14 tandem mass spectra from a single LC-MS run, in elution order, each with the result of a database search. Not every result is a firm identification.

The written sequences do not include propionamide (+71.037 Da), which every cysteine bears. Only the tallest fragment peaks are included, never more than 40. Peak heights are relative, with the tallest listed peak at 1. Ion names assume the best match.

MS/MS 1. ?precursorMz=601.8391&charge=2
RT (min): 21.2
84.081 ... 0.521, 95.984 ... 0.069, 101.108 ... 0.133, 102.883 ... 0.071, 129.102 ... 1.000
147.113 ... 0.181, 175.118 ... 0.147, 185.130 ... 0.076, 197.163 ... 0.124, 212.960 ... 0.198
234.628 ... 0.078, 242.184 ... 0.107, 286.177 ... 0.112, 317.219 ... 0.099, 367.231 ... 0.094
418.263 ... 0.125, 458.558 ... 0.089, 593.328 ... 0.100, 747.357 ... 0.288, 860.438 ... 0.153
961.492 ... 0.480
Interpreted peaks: 147.113 is y1 | 747.357 is y7 | 860.438 is y8 | 961.492 is y9 | 242.184 is b2 | 129.102 is y1-H2O | 101.108 is a1 | 593.328 is prec-NH3²⁺ | 84.081 is K-NH3 immonium
Shortlist:
1. KITIGQANTEK (high)

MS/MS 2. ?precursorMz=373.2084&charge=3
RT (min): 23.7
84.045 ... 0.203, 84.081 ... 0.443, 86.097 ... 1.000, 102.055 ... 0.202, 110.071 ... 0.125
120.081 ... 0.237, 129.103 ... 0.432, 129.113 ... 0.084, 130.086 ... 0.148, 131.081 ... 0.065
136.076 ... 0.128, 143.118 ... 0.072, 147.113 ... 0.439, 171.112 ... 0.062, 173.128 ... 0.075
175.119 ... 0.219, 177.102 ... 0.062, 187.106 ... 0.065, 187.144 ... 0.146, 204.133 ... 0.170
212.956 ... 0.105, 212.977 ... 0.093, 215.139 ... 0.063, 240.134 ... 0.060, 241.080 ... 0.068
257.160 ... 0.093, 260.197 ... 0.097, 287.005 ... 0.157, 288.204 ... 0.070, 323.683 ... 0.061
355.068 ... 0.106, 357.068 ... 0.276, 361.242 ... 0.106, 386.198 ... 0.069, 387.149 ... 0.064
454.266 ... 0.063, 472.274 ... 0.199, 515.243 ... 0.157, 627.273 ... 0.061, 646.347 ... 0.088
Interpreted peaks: 147.113 is y1 | 260.197 is y2 | 361.242 is y3 | 257.160 is b2 | 386.198 is b3 | 515.243 is b4 | 129.103 is y1-H2O | 130.086 is y1-NH3 | 472.274 is y4-H2O | 240.134 is b2-NH3 | 120.081 is b2-H2O²⁺ | 187.144 is int(TL-CO) | 215.139 is int(TL) | 387.149 is int(QEE) | 84.045 is E-H2O immonium | 84.081 is K-NH3 immonium | 86.097 is L/I immonium | 102.055 is E immonium
Shortlist:
1. KQEELETLK (very high)

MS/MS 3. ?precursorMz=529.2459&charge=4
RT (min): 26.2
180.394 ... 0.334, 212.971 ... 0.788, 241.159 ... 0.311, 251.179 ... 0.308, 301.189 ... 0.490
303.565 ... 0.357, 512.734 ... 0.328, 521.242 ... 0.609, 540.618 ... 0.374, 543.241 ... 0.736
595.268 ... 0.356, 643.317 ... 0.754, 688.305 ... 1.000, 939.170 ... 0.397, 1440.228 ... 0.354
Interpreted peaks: 643.317 is y5 | 595.268 is y10²⁺ | 688.305 is y12²⁺ | 543.241 is b6
Shortlist:
1. IAGGDEPVDASSDKEPQENR (low)

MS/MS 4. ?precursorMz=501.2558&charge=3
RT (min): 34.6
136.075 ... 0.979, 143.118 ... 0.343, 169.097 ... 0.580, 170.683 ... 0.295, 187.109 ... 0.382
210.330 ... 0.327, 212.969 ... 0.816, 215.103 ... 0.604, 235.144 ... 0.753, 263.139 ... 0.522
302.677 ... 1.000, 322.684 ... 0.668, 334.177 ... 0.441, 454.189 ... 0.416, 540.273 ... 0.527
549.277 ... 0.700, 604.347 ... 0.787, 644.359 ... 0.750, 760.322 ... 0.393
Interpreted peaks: 644.359 is y6 | 322.684 is y6²⁺ | 549.277 is y11²⁺ | 263.139 is b2 | 334.177 is b3 | 540.273 is y11-H2O²⁺ | 235.144 is a2 | 169.097 is int(AP) | 136.075 is Y immonium
Shortlist:
1. VYAAPPSGDPAVETK (high)

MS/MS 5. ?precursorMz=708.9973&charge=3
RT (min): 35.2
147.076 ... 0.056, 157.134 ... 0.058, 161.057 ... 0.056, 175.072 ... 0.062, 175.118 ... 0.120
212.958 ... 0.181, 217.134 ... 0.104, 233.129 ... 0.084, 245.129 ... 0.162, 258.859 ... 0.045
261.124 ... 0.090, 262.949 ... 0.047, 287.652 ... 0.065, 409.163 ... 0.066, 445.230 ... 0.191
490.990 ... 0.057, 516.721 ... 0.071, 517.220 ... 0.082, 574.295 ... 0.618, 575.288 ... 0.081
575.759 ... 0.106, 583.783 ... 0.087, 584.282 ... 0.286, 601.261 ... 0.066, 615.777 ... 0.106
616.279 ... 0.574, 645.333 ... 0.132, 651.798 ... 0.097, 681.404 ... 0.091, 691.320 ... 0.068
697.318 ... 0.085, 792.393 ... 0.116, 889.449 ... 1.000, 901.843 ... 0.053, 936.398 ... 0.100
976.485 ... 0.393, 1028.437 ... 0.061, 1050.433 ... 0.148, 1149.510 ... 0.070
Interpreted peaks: 175.118 is y1 | 574.295 is y6 | 287.652 is y6²⁺ | 645.333 is y7 | 792.393 is y8 | 889.449 is y9 | 445.230 is y9²⁺ | 976.485 is y10 | 175.072 is b2 | 936.398 is b10 | 1050.433 is b11 | 1149.510 is b12 | 516.721 is b11-H2O²⁺ | 147.076 is a2 | 217.134 is int(PF-CO) | 245.129 is int(PF) | 517.220 is b11-H2O²⁺ isotope
Shortlist:
1. SSGDKESSGTNVSPFAPGASSR (high)

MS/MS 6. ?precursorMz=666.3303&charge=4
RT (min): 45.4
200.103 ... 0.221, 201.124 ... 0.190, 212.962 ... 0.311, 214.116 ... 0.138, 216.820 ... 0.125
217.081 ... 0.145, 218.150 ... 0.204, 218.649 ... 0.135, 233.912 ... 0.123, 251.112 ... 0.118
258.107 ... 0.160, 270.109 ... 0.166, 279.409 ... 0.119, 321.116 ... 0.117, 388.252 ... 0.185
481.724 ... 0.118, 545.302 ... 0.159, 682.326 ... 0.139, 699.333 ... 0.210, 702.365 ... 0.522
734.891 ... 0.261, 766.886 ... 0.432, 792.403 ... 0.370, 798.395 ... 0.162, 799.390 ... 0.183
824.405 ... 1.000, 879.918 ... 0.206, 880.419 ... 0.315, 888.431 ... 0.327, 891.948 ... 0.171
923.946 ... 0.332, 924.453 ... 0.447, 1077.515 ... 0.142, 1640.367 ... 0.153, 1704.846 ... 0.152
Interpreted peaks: 218.150 is y2 | 388.252 is y4 | 1077.515 is y10 | 702.365 is y13²⁺ | 766.886 is y14²⁺ | 824.405 is y15²⁺ | 888.431 is y16²⁺ | 923.946 is y17²⁺ | 792.403 is y22³⁺ | 201.124 is y2-NH3 | 481.724 is y9-H2O²⁺ | 734.891 is y14-CH4SO²⁺ | 879.918 is y16-NH3²⁺ | 891.948 is y17-CH4SO²⁺ | 270.109 is b3-H2O | 699.333 is b7-H2O | 798.395 is b8-H2O | 799.390 is b8-NH3 | 200.103 is int(AQ) | 258.107 is int(EQ) | 880.419 is y16-NH3²⁺ isotope | 924.453 is y17²⁺ isotope
Shortlist:
1. GTEQSITVAQDEGIRPNTTM[Oxidation]EGLAK (high)

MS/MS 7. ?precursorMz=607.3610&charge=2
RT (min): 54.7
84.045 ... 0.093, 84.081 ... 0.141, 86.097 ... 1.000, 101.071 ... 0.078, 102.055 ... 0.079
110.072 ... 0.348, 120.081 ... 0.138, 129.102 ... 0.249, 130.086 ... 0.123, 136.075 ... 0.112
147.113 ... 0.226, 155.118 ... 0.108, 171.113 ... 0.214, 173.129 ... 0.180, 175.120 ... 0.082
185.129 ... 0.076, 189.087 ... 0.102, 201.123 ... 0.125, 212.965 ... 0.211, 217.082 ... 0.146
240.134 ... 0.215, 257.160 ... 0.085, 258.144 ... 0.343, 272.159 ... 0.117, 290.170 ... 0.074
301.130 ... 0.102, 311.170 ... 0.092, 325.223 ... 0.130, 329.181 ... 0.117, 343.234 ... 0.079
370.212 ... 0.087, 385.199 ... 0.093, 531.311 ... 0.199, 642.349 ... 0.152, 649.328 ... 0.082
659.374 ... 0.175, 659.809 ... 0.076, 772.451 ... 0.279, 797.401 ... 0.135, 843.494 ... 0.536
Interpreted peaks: 147.113 is y1 | 772.451 is y7 | 843.494 is y8 | 258.144 is b2 | 257.160 is b5²⁺ | 129.102 is y1-H2O | 130.086 is y1-NH3 | 329.181 is y3-NH3 | 240.134 is b2-H2O | 343.234 is a3 | 185.129 is int(LA) | 84.045 is E-H2O immonium | 84.081 is K-NH3 immonium | 86.097 is L/I immonium | 101.071 is Q immonium | 102.055 is E immonium
Shortlist:
1. KELAALLEAQK (very high)

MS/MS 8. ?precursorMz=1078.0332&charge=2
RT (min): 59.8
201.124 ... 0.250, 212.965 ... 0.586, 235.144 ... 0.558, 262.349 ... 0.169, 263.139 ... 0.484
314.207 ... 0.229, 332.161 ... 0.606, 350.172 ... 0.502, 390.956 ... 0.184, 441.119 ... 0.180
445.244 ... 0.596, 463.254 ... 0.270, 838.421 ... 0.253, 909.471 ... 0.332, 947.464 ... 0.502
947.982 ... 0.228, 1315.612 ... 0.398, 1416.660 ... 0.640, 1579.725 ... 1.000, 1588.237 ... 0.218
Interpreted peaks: 838.421 is y7 | 909.471 is y8 | 1315.612 is y11 | 1416.660 is y12 | 1579.725 is y13 | 263.139 is b2 | 350.172 is b3 | 463.254 is b4 | 332.161 is b3-H2O | 445.244 is b4-H2O | 235.144 is a2 | 201.124 is int(SL) | 314.207 is int(SLI)
Shortlist:
1. YVSLIYTNYEAGKEDYVK (high)

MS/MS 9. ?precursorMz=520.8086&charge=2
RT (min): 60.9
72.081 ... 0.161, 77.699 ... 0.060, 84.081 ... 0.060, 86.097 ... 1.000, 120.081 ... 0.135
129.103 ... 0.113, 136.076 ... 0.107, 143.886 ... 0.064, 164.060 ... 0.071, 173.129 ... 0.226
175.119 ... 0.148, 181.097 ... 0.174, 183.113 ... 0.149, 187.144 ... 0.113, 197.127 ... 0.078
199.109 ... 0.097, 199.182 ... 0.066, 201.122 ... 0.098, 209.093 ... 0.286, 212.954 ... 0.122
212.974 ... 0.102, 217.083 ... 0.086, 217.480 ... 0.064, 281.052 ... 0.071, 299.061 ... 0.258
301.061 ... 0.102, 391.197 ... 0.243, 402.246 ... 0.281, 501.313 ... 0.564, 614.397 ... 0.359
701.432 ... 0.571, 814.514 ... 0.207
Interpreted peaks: 175.119 is y1 | 402.246 is y3 | 501.313 is y4 | 614.397 is y5 | 701.432 is y6 | 814.514 is y7 | 209.093 is b2-H2O | 199.109 is a2 | 173.129 is int(LS-CO) | 183.113 is int(LS-H2O) | 201.122 is int(LS) | 72.081 is V immonium | 86.097 is L/I immonium
Shortlist:
1. EPLSLVNLR (very high)

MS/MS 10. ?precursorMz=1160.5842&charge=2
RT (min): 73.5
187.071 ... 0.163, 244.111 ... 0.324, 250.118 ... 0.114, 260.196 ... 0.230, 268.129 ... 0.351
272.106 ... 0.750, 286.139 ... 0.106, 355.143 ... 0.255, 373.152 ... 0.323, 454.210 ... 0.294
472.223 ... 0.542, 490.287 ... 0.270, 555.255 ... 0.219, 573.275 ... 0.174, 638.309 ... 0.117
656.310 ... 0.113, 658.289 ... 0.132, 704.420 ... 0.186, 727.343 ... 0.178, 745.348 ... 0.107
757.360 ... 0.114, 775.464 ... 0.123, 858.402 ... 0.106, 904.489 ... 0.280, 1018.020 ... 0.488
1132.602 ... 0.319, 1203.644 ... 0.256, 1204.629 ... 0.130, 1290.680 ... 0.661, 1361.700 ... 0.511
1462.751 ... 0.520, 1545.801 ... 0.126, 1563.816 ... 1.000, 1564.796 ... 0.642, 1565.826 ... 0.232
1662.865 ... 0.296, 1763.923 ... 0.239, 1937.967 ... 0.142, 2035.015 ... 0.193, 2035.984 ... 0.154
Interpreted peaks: 260.196 is y2 | 490.287 is y4 | 704.420 is y6 | 775.464 is y7 | 904.489 is y8 | 1132.602 is y10 | 1203.644 is y11 | 1290.680 is y12 | 1361.700 is y13 | 1462.751 is y14 | 1563.816 is y15 | 1662.865 is y16 | 1763.923 is y17 | 1937.967 is y18 | 2035.015 is y19 | 1018.020 is y19²⁺ | 187.071 is b2 | 286.139 is b3 | 658.289 is b6 | 757.360 is b7 | 858.402 is b8 | 1545.801 is y15-H2O | 268.129 is b3-H2O | 244.111 is int(PC-CO) | 272.106 is int(PC) | 355.143 is int(PCT-H2O) | 373.152 is int(PCT) | 472.223 is int(VPCT)
Shortlist:
1. GEVPCTVTTASALDEATLTELK (very high)

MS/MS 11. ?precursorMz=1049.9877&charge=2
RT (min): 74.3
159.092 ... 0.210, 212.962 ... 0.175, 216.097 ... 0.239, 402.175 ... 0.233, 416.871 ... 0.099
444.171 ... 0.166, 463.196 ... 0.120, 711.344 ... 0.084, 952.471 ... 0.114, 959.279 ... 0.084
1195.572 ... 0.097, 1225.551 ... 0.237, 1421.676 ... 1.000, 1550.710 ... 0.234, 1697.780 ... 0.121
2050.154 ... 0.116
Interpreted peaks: 952.471 is y7 | 1225.551 is y10 | 1421.676 is y12 | 711.344 is y12²⁺ | 1550.710 is y13 | 1697.780 is y14 | 216.097 is b2 | 402.175 is b3 | 463.196 is int(WFE) | 159.092 is W immonium
Shortlist:
1. TNWFEPVGSEYQQVMQR (high)

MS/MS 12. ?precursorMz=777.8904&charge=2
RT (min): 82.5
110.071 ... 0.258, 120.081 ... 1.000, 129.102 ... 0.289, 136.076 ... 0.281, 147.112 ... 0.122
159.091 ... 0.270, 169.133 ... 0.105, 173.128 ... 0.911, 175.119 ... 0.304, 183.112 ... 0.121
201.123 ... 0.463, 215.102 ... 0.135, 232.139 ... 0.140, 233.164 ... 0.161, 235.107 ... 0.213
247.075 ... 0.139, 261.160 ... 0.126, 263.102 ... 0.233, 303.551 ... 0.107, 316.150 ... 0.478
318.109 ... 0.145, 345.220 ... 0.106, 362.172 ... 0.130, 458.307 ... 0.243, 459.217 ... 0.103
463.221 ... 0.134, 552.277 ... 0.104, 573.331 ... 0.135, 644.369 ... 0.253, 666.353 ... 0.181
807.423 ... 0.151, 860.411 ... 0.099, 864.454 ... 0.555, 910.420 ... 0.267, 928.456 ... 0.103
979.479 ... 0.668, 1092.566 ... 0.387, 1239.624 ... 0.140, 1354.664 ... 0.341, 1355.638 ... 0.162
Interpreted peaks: 175.119 is y1 | 232.139 is y2 | 345.220 is y3 | 458.307 is y4 | 573.331 is y5 | 644.369 is y6 | 807.423 is y7 | 864.454 is y8 | 979.479 is y9 | 1092.566 is y10 | 1239.624 is y11 | 1354.664 is y12 | 201.123 is b2 | 316.150 is b3 | 463.221 is b4 | 183.112 is b2-H2O | 173.128 is a2 | 215.102 is int(VD) | 233.164 is int(FL-CO) | 235.107 is int(YA) | 261.160 is int(FL) | 263.102 is int(DF) | 362.172 is int(VDF) | 120.081 is F immonium | 136.076 is Y immonium
Shortlist:
1. TVDFLDGYADILGR (very high)

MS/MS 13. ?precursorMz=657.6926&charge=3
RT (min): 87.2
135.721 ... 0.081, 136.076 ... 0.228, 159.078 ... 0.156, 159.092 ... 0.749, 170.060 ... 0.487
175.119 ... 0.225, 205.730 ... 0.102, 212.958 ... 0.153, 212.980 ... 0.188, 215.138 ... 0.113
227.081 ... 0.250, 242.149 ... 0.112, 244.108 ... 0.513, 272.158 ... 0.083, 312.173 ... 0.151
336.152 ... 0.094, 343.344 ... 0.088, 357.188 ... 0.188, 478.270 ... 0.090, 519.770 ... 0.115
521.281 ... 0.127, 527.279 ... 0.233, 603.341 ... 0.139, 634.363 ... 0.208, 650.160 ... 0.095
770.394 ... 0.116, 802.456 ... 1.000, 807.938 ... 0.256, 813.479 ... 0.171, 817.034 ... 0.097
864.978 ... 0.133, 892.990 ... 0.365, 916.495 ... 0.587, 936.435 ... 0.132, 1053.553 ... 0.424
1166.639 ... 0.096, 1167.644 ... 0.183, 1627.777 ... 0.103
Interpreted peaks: 175.119 is y1 | 521.281 is y4 | 634.363 is y5 | 802.456 is y7 | 916.495 is y8 | 1053.553 is y9 | 527.279 is y9²⁺ | 1166.639 is y10 | 807.938 is y14²⁺ | 892.990 is y16²⁺ | 244.108 is b2 | 357.188 is b3 | 215.138 is int(TL) | 242.149 is int(LQ) | 336.152 is int(AYT) | 136.076 is Y immonium | 159.092 is W immonium
Shortlist:
1. WGLAYTLLHNPALQAFR (very high)

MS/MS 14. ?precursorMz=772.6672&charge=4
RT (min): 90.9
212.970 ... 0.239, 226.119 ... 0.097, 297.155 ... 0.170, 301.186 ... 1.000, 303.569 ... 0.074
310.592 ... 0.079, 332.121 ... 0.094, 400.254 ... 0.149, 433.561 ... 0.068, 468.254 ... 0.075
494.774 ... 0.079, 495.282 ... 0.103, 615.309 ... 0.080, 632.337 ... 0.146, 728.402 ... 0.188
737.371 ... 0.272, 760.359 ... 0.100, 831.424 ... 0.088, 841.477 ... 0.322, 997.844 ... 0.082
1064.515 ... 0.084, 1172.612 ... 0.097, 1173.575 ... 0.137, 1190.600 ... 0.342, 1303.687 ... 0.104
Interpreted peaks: 301.186 is y3 | 400.254 is y4 | 632.337 is y6 | 1064.515 is y10 | 737.371 is y14²⁺ | 615.309 is b6 | 728.402 is b7 | 841.477 is b8 | 1190.600 is b11 | 1303.687 is b12 | 1172.612 is b11-H2O | 226.119 is int(PQ) | 297.155 is int(PQA)
Shortlist:
1. FPLDAAIIFSDILVVPQALGM[Oxidation]EVTMVPGK (high)

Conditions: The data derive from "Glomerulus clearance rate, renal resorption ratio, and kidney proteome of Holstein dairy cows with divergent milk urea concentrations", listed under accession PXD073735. The sample is from Bos taurus. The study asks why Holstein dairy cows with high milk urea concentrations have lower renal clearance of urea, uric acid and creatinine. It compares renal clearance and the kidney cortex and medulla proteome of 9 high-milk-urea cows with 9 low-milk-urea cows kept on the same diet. Recorded for this sample: strain: German Holstein; material: kidney cortex and medulla; medium: total mixed ration, 15% crude protein. The enzyme used for digestion was trypsin. Measured on Q Exactive HF.